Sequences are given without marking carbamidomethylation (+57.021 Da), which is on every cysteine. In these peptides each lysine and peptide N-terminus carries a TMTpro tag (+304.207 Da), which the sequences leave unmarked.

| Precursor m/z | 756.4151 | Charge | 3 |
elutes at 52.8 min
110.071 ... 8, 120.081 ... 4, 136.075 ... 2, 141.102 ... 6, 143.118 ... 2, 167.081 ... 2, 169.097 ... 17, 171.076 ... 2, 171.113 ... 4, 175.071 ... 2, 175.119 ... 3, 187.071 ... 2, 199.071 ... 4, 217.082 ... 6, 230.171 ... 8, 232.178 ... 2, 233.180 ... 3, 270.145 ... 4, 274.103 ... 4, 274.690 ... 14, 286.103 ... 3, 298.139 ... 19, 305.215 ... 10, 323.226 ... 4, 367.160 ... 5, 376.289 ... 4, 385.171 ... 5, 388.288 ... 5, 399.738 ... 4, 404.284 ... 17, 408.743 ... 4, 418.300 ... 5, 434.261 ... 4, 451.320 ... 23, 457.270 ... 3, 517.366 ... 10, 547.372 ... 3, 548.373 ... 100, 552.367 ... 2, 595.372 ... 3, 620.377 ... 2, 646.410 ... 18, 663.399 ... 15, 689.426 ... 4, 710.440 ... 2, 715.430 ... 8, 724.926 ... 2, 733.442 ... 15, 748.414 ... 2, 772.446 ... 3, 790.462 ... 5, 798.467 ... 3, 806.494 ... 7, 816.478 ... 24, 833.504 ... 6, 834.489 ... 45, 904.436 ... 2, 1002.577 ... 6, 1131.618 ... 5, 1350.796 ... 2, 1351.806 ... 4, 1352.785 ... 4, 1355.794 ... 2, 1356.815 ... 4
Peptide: VLESTPAESSEGLDPK, probability 99%
PTMs: only the fixed ones | Elemental formula: C86[13C]14H165N19[15N]4O35 | Precursor mass error: +2.0 ppm | Share of listed intensity explained: 78% | Organism: Homo sapiens | Measured neutral mass: 2266.223 Da
Peak annotations: [(451.320, "y1+ +K"), (548.373, "y2+ +P"), (274.690, "y2++"), (663.399, "y3+ +D"), (833.504, "y5+ +GL"), (404.284, "b1+ +V"), (517.366, "b2+ +L"), (646.410, "b3+ +E"), (733.442, "b4+ +S"), (834.489, "b5+ +T"), (1002.577, "b7+ +PA"), (1131.618, "b8+ +E"), (408.743, "y5-NH3++"), (715.430, "b4-H2O+"), (816.478, "b5-H2O+"), (376.289, "a1+"), (806.494, "a5+"), (141.102, "PA-CO internal"), (143.118, "GL-CO internal"), (169.097, "PA internal"), (171.113, "GL internal"), (175.071, "SS internal"), (187.071, "EG internal"), (199.071, "ES-H2O internal"), (217.082, "ES internal"), (270.145, "TPA internal"), (274.103, "SEG internal"), (298.139, "PAE internal"), (385.171, "PAES internal"), (305.215, "tag ion")]

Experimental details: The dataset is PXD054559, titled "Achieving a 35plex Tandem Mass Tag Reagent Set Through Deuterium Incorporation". Biological source: Homo sapiens. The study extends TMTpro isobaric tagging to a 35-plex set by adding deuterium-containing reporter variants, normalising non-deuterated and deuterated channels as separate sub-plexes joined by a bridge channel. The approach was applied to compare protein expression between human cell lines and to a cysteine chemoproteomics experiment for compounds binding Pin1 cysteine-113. Cell lysis in 8 M urea/EPPS, reduction (TCEP), alkylation (iodoacetamide), chloroform-methanol precipitation, Lys-C/trypsin digestion, TMTpro/TMTproD labelling with bridge channel, pooling, Sep-Pak desalting; Orbitrap Exploris 480 / Eclipse LC-MS/MS. The sample: material: cells. Protease: trypsin. Spectra were acquired by HCD fragmentation.